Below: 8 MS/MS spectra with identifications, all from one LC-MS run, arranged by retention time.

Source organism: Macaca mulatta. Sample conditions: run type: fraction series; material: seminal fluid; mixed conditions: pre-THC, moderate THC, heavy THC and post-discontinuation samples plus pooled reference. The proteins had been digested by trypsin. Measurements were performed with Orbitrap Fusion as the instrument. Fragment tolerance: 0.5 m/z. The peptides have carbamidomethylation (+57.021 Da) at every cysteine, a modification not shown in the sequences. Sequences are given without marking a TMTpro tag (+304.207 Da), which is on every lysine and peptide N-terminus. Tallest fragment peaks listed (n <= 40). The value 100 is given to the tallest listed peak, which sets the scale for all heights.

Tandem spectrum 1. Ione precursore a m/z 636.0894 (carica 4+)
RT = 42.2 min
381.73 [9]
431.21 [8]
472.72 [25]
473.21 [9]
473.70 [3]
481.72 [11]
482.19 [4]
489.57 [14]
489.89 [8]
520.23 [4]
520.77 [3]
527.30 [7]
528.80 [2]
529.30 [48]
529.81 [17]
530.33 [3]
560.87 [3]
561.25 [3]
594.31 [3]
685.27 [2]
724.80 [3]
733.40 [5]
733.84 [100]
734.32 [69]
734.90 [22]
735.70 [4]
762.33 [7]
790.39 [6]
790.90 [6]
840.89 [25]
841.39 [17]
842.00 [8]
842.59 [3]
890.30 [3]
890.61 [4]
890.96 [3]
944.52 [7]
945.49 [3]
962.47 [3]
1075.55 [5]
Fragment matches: b4^2 at 381.73; b6^2 at 481.72; y10^3 at 489.57; y10^2 at 733.84; b4 at 762.33; y11^2 at 790.39; y12^2 at 840.89; y13^2 at 890.61; b6-H2O at 944.52; b6 at 962.47
Rank 1: SQNQVTIPSQDQEHGHK 90%
Molecular formula: C95[13C]14H175N29[15N]4O36; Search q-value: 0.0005; Order not shown by the fragments: S1-Q4, P8-K17

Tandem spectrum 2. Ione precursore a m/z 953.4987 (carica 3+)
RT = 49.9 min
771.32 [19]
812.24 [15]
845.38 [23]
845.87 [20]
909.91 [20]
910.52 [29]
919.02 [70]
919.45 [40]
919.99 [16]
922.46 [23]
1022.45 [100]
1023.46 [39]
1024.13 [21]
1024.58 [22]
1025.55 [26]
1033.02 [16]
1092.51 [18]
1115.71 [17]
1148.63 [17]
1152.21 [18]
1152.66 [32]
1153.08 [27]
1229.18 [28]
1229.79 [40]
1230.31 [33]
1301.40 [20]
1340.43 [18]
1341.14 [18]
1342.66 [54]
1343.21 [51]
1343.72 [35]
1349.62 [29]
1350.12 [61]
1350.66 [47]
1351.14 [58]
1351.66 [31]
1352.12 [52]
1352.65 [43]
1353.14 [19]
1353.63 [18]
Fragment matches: y10^2 at 771.32; y6 at 812.24; y12^2 or b10-H2O^2 at 909.91; b10^2 at 919.02; y8 at 1022.45; y8 isotope at 1023.46; b12^2 at 1024.13; b13^2 at 1092.51; b17^2 at 1342.66
Rank 1: EGHSYYYISKPIHQQEDR 90%
Molecular formula: C116[13C]14H194N30[15N]4O38; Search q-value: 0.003; Order not shown by the fragments: E1-I8, S9-K10, P11-I12, Q14-D17

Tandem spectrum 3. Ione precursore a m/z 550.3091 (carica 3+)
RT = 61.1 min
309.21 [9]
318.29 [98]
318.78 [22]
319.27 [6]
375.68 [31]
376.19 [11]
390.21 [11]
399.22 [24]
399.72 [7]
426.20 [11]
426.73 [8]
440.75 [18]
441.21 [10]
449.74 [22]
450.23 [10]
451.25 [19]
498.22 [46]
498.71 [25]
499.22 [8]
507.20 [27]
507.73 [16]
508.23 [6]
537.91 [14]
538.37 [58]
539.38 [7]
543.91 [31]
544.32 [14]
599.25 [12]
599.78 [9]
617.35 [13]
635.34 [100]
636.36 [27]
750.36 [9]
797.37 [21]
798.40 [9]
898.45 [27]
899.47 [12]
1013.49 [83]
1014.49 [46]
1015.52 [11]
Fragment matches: y3^2 at 318.29; y4^2 at 375.68; b4-H2O^2 at 390.21; b4^2 at 399.22; y5^2 at 426.20; b5-H2O^2 at 440.75; b5^2 at 449.74; y1 at 451.25; b6-H2O^2 at 498.22; b6^2 at 507.20; y2 at 538.37; y2 isotope at 539.38; parent-H2O^3 at 543.91; b8^2 at 599.25; y3-H2O at 617.35; y3 at 635.34; y3 isotope at 636.36; y4 at 750.36; b4 at 797.37; b4 isotope at 798.40; b5 at 898.45; b5 isotope at 899.47; b6 at 1013.49; b6 isotope at 1014.49
Rank 1: YESLTDPSK selected as M+1 90%
Molecular formula: C61[13C]14H120N12[15N]4O24; Order not shown by the fragments: Y1-L4

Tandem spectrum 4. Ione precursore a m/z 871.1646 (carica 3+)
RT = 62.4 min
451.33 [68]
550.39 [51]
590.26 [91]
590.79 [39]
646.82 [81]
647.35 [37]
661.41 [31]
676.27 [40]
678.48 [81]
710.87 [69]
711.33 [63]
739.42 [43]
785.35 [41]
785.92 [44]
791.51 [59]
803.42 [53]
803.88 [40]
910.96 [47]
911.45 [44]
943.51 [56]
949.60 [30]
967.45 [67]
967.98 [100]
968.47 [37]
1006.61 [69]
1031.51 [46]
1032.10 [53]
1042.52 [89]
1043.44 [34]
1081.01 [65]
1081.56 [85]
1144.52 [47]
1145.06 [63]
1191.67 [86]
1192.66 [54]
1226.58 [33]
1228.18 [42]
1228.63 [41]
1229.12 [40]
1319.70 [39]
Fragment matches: y1 at 451.33; y2 at 550.39; y14^3 or b8^2 at 590.26; b9^2 at 646.82; b3 at 676.27; y3 at 678.48; b10^2 at 710.87; b11^2 at 739.42; y12^2 at 785.92; y4 at 791.51; b12^2 at 803.42; b15^2 at 910.96; b6 at 943.51; y6 at 949.60; b16^2 at 967.98; y7 at 1006.61; b17^2 at 1031.51; b7 at 1042.52; b7 isotope at 1043.44; b18^2 at 1081.56; y9 at 1191.67; y9 isotope at 1192.66; y10 at 1319.70
Rank 1: ENQPAVVHLQGQGSAIQVK 99%
Molecular formula: C102[13C]14H193N29[15N]4O34; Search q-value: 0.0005; Protein: Ectodysplasin-A (EDA, F7EZD2); Residues: 245-263; Order not shown by the fragments: E1-Q3, P4-V6, H8-L9, S14-A15

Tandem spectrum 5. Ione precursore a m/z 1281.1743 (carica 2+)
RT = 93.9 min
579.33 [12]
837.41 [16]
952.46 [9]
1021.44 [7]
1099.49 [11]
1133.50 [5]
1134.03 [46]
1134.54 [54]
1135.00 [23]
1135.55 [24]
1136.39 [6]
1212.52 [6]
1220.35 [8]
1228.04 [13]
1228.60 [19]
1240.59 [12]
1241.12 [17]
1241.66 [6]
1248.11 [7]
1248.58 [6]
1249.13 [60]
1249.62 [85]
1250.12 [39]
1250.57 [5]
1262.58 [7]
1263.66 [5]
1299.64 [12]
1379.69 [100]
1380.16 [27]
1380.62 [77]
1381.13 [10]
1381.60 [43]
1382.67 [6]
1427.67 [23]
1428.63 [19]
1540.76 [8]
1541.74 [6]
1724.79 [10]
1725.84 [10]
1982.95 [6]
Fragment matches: y3 at 579.33; y5 at 837.41; y6 at 952.46; b6 at 1021.44; y7 at 1099.49; b7 at 1134.54; y8 at 1212.52; b9 at 1262.58; b9 isotope at 1263.66; y9 at 1299.64; y11 at 1427.67; y11 isotope at 1428.63; y12 at 1540.76; y12 isotope at 1541.74; b13 at 1724.79; b13 isotope at 1725.84; b15 at 1982.95
Rank 1: VLNNM(ox)EIGASLFDEEGAK 90%
Molecular formula: C99[13C]14H183N23[15N]4O37S; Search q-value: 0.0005; Order not shown by the fragments: V1-E6, G8-A9, G16-K18

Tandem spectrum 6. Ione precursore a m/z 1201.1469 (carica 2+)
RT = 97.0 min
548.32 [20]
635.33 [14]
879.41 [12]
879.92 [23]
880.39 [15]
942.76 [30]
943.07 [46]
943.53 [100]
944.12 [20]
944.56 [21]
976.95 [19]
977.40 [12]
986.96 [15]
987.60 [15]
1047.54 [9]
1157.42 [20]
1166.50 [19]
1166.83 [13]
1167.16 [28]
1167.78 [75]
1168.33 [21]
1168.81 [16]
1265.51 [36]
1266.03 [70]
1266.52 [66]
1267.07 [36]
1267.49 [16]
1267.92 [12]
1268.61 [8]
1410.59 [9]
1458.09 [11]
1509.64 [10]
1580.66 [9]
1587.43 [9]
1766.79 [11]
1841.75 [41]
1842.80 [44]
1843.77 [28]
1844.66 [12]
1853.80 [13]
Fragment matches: y2 at 548.32; y3 at 635.33; b7 at 1047.54; b10 at 1410.59; b11 at 1509.64; b12 at 1580.66; b13 at 1766.79; b14 at 1853.80
Rank 1: EIEGSQVTFDVAWSPK 90%
Molecular formula: C97[13C]14H171N21[15N]4O33; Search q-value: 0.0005; Order not shown by the fragments: E1-V7, T8-D10, P15-K16

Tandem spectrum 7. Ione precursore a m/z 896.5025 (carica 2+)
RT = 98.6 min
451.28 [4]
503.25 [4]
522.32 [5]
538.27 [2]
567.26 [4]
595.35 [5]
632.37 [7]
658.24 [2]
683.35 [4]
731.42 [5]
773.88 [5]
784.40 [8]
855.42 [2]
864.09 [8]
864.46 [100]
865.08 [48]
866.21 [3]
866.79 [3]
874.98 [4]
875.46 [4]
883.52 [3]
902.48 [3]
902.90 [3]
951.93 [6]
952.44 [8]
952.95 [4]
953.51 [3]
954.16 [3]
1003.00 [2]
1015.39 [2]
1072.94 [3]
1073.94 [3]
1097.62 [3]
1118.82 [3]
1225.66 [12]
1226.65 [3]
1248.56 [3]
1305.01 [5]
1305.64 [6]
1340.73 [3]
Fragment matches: b2 at 567.26; y5 at 658.24; b5 at 865.08; b5 isotope at 866.21; y10 at 1097.62; y11 at 1225.66; y11 isotope at 1226.65; y12 at 1340.73
Rank 1: M(ox)DQGLGLVLQELR 90%
Molecular formula: C71[13C]7H135N19[15N]2O24S; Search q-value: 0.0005; Order not shown by the fragments: G4-L5, G6-V8, L9-R13

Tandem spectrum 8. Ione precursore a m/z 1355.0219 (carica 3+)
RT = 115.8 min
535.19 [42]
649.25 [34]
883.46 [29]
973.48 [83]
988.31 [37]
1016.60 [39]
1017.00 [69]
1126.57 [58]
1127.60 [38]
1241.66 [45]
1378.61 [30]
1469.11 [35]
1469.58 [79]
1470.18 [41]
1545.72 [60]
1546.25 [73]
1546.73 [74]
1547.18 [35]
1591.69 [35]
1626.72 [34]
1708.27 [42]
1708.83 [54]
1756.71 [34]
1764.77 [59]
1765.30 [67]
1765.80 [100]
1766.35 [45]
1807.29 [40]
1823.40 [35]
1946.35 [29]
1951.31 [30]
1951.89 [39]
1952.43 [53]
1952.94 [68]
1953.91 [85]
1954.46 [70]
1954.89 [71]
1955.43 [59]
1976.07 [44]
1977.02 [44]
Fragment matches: b2 at 535.19; b3 at 649.25; y5 at 883.46; b6 at 973.48; y7 at 1126.57; y7 isotope at 1127.60; y8 at 1241.66; y9 at 1378.61; b23^2 at 1469.58; y24^2 at 1546.25; b26^2 at 1626.72; y27^2 at 1708.27; y28^2 at 1765.30; b29^2 at 1807.29; b15 at 1976.07; b15 isotope at 1977.02
Rank 1: DDNPNLPPLVRPEVDVMCTAFHDNEATFLK 90%
Molecular formula: C167[13C]14H282N42[15N]4O55S2; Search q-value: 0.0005; Order not shown by the fragments: D1-D2, P4-L6, P7-D15, V16-F21, N24-E25, T27-L29